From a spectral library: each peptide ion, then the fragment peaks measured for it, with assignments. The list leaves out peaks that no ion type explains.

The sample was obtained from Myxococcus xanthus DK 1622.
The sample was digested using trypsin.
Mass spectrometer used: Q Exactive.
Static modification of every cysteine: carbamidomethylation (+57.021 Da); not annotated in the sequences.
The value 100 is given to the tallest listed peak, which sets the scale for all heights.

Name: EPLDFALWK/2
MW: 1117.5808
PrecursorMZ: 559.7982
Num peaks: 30
84.045 11 immonium E-H2O
84.081 18 immonium K-NH3
86.097 100 immonium L/I
102.055 4 a(1)+
120.081 27 immonium F
129.102 19 y(1)-H2O+
130.086 16 y(1)-NH3+
147.113 22 y(1)+
159.091 18 immonium W
183.150 5 internal PL-CO
199.108 5 a(2)+
201.124 6 internal LD-CO
209.092 35 b(2)-H2O+
211.144 2 internal PL
219.113 6 internal FA
227.102 2 b(2)+
229.118 11 internal LD
300.170 3 internal LW
316.164 7 y(2)-NH3+
333.192 41 y(2)+
334.140 12 internal DFA
437.203 23 b(4)-H2O+
446.275 11 y(3)+
447.224 9 internal LDFA
517.314 17 y(4)+
584.270 8 b(5)-H2O+
655.313 4 b(6)-H2O+
664.382 15 y(5)+
779.409 18 y(6)+
892.496 10 y(7)+
Conf.: 99%

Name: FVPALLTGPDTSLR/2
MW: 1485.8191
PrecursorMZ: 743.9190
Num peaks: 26
120.081 36 immonium F
141.102 27 internal PA-CO
157.134 4 internal AL-CO
169.097 86 internal PA
169.134 8 internal VP-CO
175.119 13 y(1)+
185.129 3 internal AL
197.129 4 internal VP
201.122 2 internal SL
215.139 4 internal LT
219.149 36 a(2)+
247.144 12 b(2)+
282.181 84 internal PAL
395.265 20 internal PALL
415.237 3 b(4)+
476.283 17 y(4)+
496.311 9 internal PALLT
528.313 3 b(5)+
611.840 7 y(12)-H2O++
620.848 18 y(12)++
688.362 25 y(6)+
846.430 100 y(8)+
959.515 52 y(9)+
1072.599 25 y(10)+
1143.633 13 y(11)+
1240.691 36 y(12)+
Conf.: 99%

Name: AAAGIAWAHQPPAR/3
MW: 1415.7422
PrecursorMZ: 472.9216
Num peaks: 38
101.071 4 immonium Q
110.072 16 immonium H
115.087 100 a(2)+
129.066 4 internal AG
143.082 95 b(2)+
143.118 15 internal GI-CO
159.092 20 immonium W
169.097 10 internal PA
171.113 10 internal GI
175.119 15 y(1)+
200.103 8 internal AAG
209.104 9 internal AH
214.119 8 b(3)+
226.119 4 internal QP
230.129 4 internal AW-CO
242.150 26 internal AGI
258.124 10 internal AW
266.125 11 internal HQ
271.140 10 b(4)+
313.188 14 internal AAGI
337.162 5 internal AHQ
343.210 6 y(3)+
353.193 20 y(6)++
388.711 10 y(7)++
423.234 9 y(4)-NH3+
440.262 88 y(4)+
466.219 5 internal AWAH
481.750 12 y(8)++
517.270 33 y(9)++
551.299 5 y(5)-NH3+
568.320 28 y(5)+
573.811 4 y(10)++
602.322 16 y(11)++
637.841 12 y(12)++
705.379 38 y(6)+
776.415 38 y(7)+
962.495 18 y(8)+
1033.532 14 y(9)+
Conf.: 99%

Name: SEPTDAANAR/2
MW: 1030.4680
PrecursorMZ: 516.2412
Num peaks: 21
74.061 5 immonium T
84.045 11 immonium E-H2O
87.056 4 immonium N
112.087 4 immonium R-NH3
171.113 34 internal PT-CO
175.119 36 y(1)+
181.098 3 internal PT-H2O
189.087 75 a(2)+
199.070 6 b(2)-H2O+
199.108 33 internal PT
217.082 31 b(2)+
314.138 17 b(3)+
360.201 4 y(3)+
385.172 5 internal PTDA
408.204 100 y(8)++
431.238 20 y(4)+
502.272 35 y(5)+
617.301 71 y(6)+
718.347 60 y(7)+
798.367 4 y(8)-NH3+
815.400 64 y(8)+
Conf.: 99%

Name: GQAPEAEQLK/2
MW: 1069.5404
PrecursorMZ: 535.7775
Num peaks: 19
84.045 13 immonium E-H2O
84.081 6 immonium K-NH3
86.097 43 immonium L/I
101.071 17 immonium Q
129.102 23 y(1)-H2O+
130.086 4 y(1)-NH3+
147.113 5 y(1)+
158.092 5 a(2)+
169.061 27 b(2)-NH3+
186.087 100 b(2)+
257.124 16 b(3)+
298.139 4 internal APE
407.719 48 y(7)++
555.238 4 internal PEAEQ
588.333 16 y(5)+
668.326 4 internal PEAEQL
717.373 14 y(6)+
814.431 43 y(7)+
885.460 11 y(8)+
Conf.: 99%